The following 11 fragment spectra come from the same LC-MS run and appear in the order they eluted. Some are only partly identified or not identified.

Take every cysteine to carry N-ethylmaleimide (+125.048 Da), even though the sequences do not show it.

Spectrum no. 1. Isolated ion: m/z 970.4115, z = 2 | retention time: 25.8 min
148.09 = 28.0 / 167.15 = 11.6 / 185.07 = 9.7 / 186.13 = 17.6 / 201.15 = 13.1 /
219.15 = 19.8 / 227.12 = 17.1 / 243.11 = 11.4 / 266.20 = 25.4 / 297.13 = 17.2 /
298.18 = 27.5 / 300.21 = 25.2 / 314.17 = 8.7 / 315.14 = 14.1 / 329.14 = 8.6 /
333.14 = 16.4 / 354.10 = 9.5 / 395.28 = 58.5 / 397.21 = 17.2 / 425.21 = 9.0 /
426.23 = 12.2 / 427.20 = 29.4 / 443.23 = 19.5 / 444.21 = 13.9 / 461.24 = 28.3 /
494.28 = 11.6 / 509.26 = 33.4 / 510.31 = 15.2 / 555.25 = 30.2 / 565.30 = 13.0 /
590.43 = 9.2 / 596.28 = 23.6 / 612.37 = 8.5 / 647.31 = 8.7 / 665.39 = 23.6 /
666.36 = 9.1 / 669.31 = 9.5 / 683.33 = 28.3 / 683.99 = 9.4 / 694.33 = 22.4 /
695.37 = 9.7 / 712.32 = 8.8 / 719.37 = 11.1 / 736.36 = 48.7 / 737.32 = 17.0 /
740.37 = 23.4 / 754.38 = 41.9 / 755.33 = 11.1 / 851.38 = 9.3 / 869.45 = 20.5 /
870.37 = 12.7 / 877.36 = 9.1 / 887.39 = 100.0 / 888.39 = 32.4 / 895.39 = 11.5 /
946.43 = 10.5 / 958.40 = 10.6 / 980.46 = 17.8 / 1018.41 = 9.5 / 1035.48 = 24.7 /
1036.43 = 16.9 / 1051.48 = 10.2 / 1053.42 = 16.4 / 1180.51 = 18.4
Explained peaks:
148.09: y1
167.15: b2-H2O
185.07: b2
201.15: y2-H2O
219.15: y2
300.21: b3
315.14: y4-H2O
333.14: y4
397.21: b4
443.23: y5-H2O
461.24: y5
494.28: b5
565.30: b6
694.33: b7
695.37: b7 iso1
877.36: b9-H2O
887.39: y9
888.39: y9 iso1
895.39: b9
958.40: y10
1035.48: b11-H2O
1053.42: b11
Call: (+42.01)-AADPPAENSSAPEAEQGGAE (85%)
Theoretical neutral mass: 1938.8079 Da

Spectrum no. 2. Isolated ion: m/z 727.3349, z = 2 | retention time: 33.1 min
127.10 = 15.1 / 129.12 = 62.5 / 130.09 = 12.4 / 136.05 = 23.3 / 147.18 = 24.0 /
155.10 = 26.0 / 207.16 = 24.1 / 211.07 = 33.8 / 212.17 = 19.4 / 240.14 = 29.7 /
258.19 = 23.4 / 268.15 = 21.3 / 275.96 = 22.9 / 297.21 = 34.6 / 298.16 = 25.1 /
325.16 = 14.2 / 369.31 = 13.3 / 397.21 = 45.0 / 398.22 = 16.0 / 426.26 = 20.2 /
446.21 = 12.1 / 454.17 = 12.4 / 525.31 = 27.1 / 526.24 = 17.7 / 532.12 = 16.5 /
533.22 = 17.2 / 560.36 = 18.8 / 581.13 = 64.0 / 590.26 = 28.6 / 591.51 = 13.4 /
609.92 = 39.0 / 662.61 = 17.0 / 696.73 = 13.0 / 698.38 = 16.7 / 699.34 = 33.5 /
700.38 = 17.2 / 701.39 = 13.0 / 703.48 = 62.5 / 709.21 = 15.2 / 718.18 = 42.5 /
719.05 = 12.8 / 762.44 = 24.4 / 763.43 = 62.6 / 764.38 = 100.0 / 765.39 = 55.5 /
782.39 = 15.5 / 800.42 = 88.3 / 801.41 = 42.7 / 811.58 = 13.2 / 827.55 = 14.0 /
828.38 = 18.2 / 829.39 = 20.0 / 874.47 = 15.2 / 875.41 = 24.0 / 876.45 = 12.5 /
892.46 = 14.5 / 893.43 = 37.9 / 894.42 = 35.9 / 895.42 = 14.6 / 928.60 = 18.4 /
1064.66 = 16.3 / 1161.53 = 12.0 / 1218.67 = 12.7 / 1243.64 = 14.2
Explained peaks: no ion series assigned
Call: unknown

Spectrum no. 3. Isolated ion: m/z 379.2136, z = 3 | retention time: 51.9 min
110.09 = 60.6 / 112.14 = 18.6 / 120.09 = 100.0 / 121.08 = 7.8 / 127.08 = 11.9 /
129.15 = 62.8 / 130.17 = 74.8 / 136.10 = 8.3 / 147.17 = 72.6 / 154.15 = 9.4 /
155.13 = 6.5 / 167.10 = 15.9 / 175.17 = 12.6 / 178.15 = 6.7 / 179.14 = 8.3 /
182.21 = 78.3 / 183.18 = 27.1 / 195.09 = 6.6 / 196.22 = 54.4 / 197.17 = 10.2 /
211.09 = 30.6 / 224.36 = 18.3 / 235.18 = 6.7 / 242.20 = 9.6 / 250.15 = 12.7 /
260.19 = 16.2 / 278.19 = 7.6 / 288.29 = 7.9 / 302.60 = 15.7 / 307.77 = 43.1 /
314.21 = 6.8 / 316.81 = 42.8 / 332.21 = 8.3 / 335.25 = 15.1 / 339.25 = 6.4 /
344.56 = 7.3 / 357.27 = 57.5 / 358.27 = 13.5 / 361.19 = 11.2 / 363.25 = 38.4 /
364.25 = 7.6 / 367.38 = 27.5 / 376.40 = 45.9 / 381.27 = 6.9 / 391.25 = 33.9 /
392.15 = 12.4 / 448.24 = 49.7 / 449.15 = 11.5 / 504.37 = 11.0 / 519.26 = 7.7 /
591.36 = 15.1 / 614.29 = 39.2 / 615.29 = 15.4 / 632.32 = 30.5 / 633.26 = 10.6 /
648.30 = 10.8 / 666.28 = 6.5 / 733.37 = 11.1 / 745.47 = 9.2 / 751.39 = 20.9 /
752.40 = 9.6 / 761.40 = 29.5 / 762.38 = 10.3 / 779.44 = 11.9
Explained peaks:
110.09: Imm-H
112.14: a1
120.09: Imm-F
129.15: y1-H2O
147.17: y1
179.14: b2-H2O or y3++
196.22: b4++
242.20: y2-H2O
260.19: y2
316.81: b7++
339.25: y3-H2O
357.27: y3
358.27: y3 iso1
381.27: b8-H2O++
391.25: b4
392.15: b4 iso1
448.24: b5
449.15: b5 iso1
504.37: y4
591.36: y5
632.32: b7
633.26: b7 iso1
745.47: y7
761.40: b8-H2O
762.38: b8-H2O iso1
779.44: b8
Call: (+26.02)-LGGHGPSFPLK (80%)

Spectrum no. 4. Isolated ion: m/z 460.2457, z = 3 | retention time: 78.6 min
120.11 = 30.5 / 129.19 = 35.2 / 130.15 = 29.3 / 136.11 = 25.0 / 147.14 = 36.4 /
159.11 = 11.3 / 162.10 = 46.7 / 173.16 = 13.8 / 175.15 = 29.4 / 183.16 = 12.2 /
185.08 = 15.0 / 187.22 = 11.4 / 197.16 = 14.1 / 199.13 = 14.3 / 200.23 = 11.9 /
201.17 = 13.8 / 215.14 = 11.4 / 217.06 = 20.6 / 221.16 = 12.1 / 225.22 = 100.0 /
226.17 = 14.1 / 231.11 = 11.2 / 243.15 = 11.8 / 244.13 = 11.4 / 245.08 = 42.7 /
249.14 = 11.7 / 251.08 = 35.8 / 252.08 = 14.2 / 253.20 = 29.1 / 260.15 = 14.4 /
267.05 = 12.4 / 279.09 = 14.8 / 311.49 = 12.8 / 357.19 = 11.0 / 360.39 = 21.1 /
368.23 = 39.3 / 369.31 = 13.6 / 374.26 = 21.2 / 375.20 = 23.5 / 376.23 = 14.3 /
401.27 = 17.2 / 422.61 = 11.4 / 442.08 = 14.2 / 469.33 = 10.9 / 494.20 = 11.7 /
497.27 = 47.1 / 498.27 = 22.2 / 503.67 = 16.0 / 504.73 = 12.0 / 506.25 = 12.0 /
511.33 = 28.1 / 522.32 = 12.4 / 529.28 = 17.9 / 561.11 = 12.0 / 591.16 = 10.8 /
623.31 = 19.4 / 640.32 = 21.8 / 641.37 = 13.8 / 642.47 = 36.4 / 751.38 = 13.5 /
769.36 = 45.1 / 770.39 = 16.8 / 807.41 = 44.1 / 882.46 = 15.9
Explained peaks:
129.19: y1-H2O
147.14: y1
225.22: a2
243.15: y2-NH3
253.20: b2
260.15: y2
357.19: y3-NH3
368.23: b3
369.31: b3 iso1
374.26: y3
442.08: y7++
469.33: a4
497.27: b4
506.25: y8++
511.33: y4
640.32: y5
769.36: y6
770.39: y6 iso1
882.46: y7
Call: (+26.02)-ILDEIEEHNIK (90%)
Theoretical neutral mass: 1377.7140 Da; From protein: Septin-2 (SEPTIN2, Q15019)

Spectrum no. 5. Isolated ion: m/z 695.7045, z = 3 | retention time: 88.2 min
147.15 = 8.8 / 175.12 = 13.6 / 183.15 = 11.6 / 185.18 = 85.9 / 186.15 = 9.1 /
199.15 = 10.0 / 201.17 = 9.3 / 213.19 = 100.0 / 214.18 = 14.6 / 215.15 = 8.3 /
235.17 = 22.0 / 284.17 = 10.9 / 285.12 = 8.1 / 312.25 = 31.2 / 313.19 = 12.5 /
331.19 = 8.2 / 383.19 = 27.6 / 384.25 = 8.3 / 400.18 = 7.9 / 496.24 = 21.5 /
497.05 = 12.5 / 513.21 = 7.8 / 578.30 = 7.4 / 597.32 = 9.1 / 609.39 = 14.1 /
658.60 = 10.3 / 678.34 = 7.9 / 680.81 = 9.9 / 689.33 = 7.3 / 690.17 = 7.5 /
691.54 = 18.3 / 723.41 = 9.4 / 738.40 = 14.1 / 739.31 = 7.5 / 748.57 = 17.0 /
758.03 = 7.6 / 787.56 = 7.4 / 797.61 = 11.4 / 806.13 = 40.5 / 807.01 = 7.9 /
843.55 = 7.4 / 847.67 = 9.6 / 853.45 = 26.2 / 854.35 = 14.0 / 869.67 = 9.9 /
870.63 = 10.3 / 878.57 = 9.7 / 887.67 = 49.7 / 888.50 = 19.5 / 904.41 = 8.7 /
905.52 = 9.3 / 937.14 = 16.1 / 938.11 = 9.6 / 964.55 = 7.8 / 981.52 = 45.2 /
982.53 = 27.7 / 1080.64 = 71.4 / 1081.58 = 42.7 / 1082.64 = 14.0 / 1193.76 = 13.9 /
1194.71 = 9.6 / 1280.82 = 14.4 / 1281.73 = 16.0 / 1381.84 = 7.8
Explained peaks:
175.12: y1
185.18: a2
213.19: b2
284.17: a3
312.25: b3 or y2
383.19: y3
384.25: y3 iso1
496.24: y4
597.32: y10++
609.39: y5
691.54: y12++
738.40: y6
739.31: y6 iso1
748.57: y13++
806.13: y14++
853.45: y7
854.35: y7 iso1
878.57: b16-H2O++ or y15-H2O++
887.67: b16++ or y15++
937.14: y16++
964.55: y8-NH3
981.52: y8
982.53: y8 iso1
1080.64: y9
1081.58: y9 iso1
1193.76: y10
1194.71: y10 iso1
1280.82: y11
1381.84: y12
Call: VLVYN(+0.98)NTSIVQDEILAHR (55%) / VLVYNN(+0.98)TSIVQDEILAHR (30%)

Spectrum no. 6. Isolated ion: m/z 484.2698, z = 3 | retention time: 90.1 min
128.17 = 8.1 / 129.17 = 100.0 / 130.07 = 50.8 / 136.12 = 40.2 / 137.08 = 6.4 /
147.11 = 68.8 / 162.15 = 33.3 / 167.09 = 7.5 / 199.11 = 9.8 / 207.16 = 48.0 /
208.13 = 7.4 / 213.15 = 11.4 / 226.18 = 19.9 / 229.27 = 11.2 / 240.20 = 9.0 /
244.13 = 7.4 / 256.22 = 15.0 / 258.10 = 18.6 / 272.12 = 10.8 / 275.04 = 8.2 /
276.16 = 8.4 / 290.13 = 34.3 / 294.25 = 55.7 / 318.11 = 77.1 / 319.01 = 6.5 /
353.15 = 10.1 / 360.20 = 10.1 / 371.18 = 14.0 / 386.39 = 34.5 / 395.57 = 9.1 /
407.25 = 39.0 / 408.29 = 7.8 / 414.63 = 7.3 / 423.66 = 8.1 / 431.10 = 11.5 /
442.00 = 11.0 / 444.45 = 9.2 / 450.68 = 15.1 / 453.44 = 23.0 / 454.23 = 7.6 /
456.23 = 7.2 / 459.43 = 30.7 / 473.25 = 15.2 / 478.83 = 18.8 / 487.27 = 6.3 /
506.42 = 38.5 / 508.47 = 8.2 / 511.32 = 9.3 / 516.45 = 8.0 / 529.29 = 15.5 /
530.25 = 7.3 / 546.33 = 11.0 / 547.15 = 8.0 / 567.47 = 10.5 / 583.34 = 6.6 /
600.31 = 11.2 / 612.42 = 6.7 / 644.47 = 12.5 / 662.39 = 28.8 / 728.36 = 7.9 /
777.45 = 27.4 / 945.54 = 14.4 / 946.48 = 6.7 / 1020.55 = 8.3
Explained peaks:
129.17: y1-H2O
136.12: Imm-Y
147.11: y1
162.15: a1
276.16: y2-H2O
290.13: a2
294.25: y2
318.11: b2
386.39: b6-H2O++
395.57: b6++
407.25: y3
408.29: y3 iso1
423.66: b7++
431.10: b3
444.45: y8-H2O++
453.44: y8++
473.25: b8++
506.42: y4
529.29: b4-NH3
530.25: b4-NH3 iso1
546.33: b4
567.47: y10++
662.39: y6
777.45: y7
945.54: b8
946.48: b8 iso1
1020.55: y9
Call: (+26.02)-YQLDKDGVVLFK (85%)
Theoretical neutral mass: 1449.7868 Da

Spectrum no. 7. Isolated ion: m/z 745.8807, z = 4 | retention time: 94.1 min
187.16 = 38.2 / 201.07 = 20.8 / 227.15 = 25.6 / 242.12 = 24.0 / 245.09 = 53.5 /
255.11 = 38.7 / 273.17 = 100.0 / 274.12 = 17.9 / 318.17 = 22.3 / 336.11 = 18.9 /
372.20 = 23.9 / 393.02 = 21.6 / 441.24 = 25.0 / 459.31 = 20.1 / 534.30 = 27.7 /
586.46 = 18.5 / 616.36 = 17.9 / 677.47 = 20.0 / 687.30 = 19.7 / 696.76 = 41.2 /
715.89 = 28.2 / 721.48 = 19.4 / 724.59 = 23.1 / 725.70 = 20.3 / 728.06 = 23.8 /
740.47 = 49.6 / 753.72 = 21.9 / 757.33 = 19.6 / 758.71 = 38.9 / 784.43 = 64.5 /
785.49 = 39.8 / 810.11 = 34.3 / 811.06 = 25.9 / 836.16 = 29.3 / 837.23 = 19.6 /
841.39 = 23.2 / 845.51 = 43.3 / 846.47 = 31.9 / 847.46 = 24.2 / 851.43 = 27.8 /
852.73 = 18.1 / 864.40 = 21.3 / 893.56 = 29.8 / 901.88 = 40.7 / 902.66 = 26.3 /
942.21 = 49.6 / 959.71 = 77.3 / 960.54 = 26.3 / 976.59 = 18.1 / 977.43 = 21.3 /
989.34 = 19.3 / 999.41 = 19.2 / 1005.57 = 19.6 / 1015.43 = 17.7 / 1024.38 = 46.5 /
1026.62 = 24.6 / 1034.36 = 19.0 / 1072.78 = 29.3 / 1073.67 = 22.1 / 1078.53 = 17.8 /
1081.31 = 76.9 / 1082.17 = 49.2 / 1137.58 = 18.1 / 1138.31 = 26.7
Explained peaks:
245.09: a2
255.11: b2-H2O or y2-NH3
273.17: b2
372.20: b3
441.24: b4-H2O
459.31: b4
616.36: y6
687.30: y7
696.76: y14++
758.71: y22+++
784.43: y8
785.49: y8 iso1
810.11: y16++
845.51: y17++
851.43: b24+++
901.88: y18++
959.71: y19++
1024.38: y20++
1026.62: y11
1081.31: y21++
1137.58: y22++
Call: (+42.01)-TEVSFTLNEDLANIHDIGGKPASVSAPR (65%)

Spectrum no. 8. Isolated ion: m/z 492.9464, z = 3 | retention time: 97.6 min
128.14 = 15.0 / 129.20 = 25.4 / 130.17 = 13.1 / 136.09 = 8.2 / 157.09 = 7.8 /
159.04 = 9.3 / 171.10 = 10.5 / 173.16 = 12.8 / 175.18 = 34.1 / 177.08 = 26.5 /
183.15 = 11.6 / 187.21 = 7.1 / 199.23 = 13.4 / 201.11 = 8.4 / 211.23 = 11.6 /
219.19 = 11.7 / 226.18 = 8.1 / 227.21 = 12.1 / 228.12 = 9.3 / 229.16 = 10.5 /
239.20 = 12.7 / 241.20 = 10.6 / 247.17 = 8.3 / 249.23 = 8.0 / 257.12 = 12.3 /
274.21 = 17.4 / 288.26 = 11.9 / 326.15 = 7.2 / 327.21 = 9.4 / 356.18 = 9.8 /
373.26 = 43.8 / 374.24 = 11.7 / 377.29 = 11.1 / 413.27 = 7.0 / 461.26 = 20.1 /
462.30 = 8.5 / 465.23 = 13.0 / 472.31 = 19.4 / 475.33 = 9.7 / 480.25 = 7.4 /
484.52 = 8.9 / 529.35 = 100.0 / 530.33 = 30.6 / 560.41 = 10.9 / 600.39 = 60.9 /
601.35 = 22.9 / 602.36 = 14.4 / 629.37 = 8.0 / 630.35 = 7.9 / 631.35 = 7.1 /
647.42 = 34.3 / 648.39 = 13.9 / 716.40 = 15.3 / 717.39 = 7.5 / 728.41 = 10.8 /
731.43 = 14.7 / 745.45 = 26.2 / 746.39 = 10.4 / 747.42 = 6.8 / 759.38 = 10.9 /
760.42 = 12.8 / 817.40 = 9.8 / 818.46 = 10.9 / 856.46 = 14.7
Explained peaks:
128.14: a1
157.09: y1-H2O
175.18: y1
187.21: y3++
257.12: y2-NH3 or b4++
274.21: y2
373.26: y3
374.24: y3 iso1
413.27: b3
472.31: y4
529.35: y5
530.33: y5 iso1
600.39: y6
601.35: y6 iso1
728.41: b6-H2O
731.43: y7
818.46: y8
Call: (+42.01)-LKEVFSMAGVVVR (80%)

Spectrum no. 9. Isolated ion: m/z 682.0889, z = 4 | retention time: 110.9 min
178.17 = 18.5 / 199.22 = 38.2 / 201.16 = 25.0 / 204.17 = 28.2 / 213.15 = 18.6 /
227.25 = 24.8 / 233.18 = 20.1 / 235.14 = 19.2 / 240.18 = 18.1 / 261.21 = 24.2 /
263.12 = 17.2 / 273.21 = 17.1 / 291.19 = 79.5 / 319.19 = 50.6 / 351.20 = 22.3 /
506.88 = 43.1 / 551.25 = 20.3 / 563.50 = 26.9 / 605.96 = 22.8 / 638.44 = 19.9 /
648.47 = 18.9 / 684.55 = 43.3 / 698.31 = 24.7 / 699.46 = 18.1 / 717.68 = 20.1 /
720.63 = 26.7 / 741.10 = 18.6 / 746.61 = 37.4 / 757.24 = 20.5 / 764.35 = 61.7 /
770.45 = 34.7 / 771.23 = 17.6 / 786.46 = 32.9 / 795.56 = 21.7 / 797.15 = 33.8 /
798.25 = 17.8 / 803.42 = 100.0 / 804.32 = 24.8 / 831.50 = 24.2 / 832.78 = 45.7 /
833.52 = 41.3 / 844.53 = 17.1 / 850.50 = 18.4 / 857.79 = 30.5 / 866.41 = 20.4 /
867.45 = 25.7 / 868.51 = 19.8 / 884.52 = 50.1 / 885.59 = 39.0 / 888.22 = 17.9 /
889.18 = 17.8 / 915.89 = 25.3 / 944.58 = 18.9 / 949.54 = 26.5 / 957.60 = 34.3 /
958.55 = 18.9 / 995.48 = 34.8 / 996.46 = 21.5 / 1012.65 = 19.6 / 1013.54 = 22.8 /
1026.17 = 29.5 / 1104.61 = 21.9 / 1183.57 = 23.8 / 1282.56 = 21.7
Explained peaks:
204.17: y2
291.19: a2
319.19: b2
351.20: y3
506.88: y9++
551.25: y5
563.50: y10++
684.55: y18+++
698.31: y6
717.68: y19+++
746.61: y20+++
770.45: y21+++ or y14-H2O++
803.42: y22+++
857.79: b15++ or y23+++
866.41: y8-H2O
867.45: y8-NH3
884.52: y8
957.60: y17++
1012.65: y9
1026.17: y18++
Call: (+42.01)-IYVASVHQDLSDDDIKSVFEAFGK (55%)

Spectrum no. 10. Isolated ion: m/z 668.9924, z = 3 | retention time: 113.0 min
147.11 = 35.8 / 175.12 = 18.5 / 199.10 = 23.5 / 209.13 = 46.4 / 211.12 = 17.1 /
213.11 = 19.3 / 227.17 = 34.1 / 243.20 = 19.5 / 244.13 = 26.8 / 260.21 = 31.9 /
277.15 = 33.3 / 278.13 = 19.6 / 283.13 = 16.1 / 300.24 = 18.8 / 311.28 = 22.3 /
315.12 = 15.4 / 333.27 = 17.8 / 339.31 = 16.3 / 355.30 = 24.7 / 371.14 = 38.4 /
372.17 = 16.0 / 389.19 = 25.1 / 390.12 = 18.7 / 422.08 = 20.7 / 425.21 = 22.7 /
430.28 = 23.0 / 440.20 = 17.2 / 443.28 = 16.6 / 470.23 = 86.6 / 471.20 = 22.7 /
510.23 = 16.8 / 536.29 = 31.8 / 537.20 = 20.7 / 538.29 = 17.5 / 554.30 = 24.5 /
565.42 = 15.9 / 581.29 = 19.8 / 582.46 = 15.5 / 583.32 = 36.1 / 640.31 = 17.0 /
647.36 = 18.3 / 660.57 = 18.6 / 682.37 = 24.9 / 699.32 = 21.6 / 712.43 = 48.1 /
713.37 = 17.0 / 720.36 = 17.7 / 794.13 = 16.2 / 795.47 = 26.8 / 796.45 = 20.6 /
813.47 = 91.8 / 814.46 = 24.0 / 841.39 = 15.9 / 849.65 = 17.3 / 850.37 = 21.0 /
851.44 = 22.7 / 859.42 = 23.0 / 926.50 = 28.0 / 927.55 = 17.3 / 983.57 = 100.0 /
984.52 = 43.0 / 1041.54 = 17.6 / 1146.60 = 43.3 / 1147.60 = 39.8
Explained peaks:
147.11: y1
199.10: a2
209.13: b2-H2O
227.17: b2
243.20: y2-NH3
260.21: y2
355.30: b3
389.19: y3
470.23: b4
471.20: b4 iso1
536.29: y4
583.32: b5
647.36: y10++
682.37: y5-NH3
699.32: y5
795.47: y6-H2O
813.47: y6
814.46: y6 iso1
841.39: b7-H2O
859.42: b7
926.50: y7
927.55: y7 iso1
983.57: y8
984.52: y8 iso1
1146.60: y9
1147.60: y9 iso1
Call: (+42.01)-IAQDLEM(+15.99)YGINYFEIK (85%)
Theoretical neutral mass: 2003.9550 Da

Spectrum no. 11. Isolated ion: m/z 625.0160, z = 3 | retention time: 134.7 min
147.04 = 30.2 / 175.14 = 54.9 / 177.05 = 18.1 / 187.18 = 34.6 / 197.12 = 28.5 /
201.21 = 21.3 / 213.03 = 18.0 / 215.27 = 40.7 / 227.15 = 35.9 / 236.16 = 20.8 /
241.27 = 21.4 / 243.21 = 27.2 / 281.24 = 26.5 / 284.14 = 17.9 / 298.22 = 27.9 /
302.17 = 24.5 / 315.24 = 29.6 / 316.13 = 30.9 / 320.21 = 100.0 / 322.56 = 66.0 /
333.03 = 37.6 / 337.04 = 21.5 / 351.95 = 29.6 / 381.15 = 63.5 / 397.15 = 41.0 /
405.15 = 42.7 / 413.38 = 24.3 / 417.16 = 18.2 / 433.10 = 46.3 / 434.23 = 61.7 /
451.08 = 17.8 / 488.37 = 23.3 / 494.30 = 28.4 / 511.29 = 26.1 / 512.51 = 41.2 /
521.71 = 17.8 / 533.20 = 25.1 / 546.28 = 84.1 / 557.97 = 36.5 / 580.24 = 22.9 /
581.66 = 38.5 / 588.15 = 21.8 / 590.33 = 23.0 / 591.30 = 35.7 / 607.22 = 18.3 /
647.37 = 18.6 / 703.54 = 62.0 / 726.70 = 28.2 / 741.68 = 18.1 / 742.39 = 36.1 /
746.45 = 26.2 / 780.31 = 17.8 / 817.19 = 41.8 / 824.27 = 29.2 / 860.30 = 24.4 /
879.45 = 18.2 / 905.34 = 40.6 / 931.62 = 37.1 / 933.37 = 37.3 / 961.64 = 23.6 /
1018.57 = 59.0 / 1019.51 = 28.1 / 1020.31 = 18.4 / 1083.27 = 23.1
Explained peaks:
147.04: y1
302.17: b2-H2O
315.24: y3-H2O
320.21: b2
333.03: y3
405.15: a3
433.10: b3
546.28: b4
590.33: y5
703.54: y6
742.39: b6
931.62: y8
1018.57: y9
1019.51: y9 iso1
Call: (+42.01)-YNIIPVLSDILQESVK (90%)
Theoretical neutral mass: 1872.0244 Da

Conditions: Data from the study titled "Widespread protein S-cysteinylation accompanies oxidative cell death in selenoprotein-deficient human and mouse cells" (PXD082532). Species listed for the study: Homo sapiens and Mus musculus. Sample details: extract: in-gel tryptic digest. Digestion enzyme: trypsin. Spectra were recorded on Orbitrap Fusion Lumos using HCD fragmentation. Low-resolution MS/MS; allow 0.5 m/z on fragment masses.